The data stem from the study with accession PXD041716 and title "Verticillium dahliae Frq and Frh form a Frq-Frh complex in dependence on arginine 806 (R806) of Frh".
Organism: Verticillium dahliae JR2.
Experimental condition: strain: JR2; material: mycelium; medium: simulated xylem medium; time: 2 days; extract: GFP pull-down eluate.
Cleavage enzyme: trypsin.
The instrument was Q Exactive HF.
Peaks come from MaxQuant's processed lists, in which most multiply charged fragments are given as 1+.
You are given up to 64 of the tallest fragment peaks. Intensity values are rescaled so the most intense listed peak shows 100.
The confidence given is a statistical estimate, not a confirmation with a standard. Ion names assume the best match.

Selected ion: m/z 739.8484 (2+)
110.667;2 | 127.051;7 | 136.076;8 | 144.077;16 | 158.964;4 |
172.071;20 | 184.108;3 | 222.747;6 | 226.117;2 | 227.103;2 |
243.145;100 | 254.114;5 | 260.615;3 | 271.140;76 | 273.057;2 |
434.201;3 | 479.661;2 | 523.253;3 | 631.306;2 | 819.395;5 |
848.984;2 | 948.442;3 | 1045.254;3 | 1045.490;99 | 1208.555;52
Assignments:
- 819.395: y8
- 948.442: y9 +E
- 1045.490: y10 +P
- 523.253: y10^2
- 1208.555: y11 +Y
- 172.071: b1 +[Carbamidomethyl]-N
- 271.140: b2 +V
- 434.201: b3 +Y
- 254.114: b2-NH3
- 144.077: a1
- 243.145: a2
- 227.103: PE internal
- 136.076: imm. Y
Suggested sequence: [Carbamidomethyl]-NVYPESTSNSPAR (80%) / none of these (20%)